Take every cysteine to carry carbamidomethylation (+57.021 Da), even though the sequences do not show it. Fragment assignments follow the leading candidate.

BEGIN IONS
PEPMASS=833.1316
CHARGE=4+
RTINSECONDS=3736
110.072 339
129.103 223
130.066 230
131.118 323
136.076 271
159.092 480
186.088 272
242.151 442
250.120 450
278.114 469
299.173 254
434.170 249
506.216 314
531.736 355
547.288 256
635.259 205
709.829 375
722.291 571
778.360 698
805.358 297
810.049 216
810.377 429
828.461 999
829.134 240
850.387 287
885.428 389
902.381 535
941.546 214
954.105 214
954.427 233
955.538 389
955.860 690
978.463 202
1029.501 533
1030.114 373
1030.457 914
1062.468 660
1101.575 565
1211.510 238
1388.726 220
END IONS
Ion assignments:
506.216  y4
635.259  y5
722.291  y6
850.387  y7
1062.468  y9
531.736  y9^2+
709.829  y12^2+
778.360  y13^2+
885.428  y15^2+
978.463  y16^2+
810.049  y20^3+
1030.114  y25^3+
242.151  b2
902.381  b7
1211.510  b10
110.072  imm H
136.076  imm Y
159.092  imm W
810.377  y20^3+ isotope
1030.457  y25^3+ isotope
Peptide candidates:
1. IQNDCRDPPDYWTIHGLWPDKSEGCNR	very likely, 90%
Share of listed intensity explained: 53%
Backbone bonds with an ion: 12 of 26
Order not shown by the fragments: I1-Q2, N3-D7, P8-D10, T13-I14, G16-W18, P19-D20, G24-R27
Likely also present: NYSSICLPAIGTGNAK (2+), giving b2 278.114, y6 547.288, y9 828.461, y10 941.546, y11 1101.575, y14 1388.726

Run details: The origin of the sample is Homo sapiens. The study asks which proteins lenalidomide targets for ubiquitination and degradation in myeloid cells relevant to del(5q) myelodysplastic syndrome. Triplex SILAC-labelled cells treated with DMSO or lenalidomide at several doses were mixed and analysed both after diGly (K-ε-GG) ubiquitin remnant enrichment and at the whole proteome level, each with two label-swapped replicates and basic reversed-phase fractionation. The sample: extract: whole proteome; method: triplex SILAC (light/medium/heavy), basic reversed-phase fractionation, Q Exactive; silac mix: light DMSO, medium lenalidomide 1 uM, heavy lenalidomide 10 uM; fraction: 13. Proteolytic enzyme: trypsin. These are HCD spectra.